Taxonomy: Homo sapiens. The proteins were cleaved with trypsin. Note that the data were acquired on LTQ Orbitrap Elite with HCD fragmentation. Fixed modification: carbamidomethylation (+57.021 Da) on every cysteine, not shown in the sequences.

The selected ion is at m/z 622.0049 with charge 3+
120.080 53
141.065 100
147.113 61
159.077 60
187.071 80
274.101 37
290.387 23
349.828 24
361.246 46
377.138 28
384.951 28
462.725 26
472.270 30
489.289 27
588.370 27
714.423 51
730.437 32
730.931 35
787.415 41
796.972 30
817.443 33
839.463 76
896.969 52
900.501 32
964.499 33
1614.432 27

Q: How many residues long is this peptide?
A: The peptide has 16 residues.

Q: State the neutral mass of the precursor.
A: 1862.993 Da, found by subtracting 1.00728 from the m/z and multiplying the difference by 3.

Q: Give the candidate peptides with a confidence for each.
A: ADSMIRLLFNDVQTLK (99%)

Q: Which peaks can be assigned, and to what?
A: 120.080 (F immonium); 147.113 (y1); 159.077 (a2); 187.071 (b2); 274.101 (b3); 361.246 (y3); 472.270 (y4-17); 588.370 (y5); 730.437 (y12^2); 787.415 (b7); 817.443 (y7); 839.463 (y14^2); 896.969 (y15^2); 900.501 (b8); 964.499 (y8)

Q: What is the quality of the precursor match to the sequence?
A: The m/z should be 622.0047 in theory, so the error is +0.2 ppm.

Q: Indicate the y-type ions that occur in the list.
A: y1, y3, y5, y7, y8, y12, y14 and y15.